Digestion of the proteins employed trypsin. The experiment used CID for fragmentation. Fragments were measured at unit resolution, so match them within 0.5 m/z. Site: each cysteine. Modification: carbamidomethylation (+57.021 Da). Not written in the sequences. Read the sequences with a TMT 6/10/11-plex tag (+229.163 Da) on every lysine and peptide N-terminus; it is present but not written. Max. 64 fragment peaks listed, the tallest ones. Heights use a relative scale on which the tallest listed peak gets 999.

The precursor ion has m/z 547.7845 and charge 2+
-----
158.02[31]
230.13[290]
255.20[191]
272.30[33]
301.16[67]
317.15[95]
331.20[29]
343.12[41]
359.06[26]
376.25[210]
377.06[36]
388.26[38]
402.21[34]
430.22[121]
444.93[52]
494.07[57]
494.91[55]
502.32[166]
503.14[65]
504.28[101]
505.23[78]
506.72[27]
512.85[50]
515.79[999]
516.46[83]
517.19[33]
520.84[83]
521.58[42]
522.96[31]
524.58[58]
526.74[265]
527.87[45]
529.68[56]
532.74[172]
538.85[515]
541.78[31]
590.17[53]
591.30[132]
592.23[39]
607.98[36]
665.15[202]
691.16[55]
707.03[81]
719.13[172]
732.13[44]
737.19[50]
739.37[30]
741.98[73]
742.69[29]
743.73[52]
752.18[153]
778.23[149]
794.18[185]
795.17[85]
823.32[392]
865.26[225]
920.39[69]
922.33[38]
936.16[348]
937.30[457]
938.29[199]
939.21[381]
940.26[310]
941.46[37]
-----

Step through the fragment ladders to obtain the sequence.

Precursor neutral mass is 1093.554 Da (m/z 547.7845, charge state 2+).

y ladder as read from the C-terminus, with water plus a proton (19.018) as the base:
y ion 343.12: +324.10 = a gap, left open
y ion 707.03: +363.91 = a gap, left open
y ion 794.18: +87.15 = S
How far from the last y ion to MH+? 300.38 = A with the terminal +229.16

b ions, from the N-terminus, starting at a proton (1.007):
b1 301.16: +300.15 = A with the terminal +229.16
b2 388.26: +87.10 = S
b ion 752.18: +363.92 = a gap, left open
b ion 823.32: +71.14 = A
b ion 920.39: +97.07 = P
Subtract the last b ion from the whole peptide (MH+, less water): 156.16 = R

Putting the steps together: AS<gap 363.92>APR. This is not a full sequence.

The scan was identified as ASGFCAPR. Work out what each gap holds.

- GFC[+57.0215]: calculated 364.121, observed 363.92
Peptide mass: 1093.554 Da (calculated).

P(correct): 99%
Identified fragments:
  158.02 y1-NH3
  301.16 b1
  343.12 y3
  388.26 b2
  538.85 p-H2O++
  707.03 y6
  752.18 b5
  794.18 y7
  795.17 y7 isotope
  823.32 b6
  920.39 b7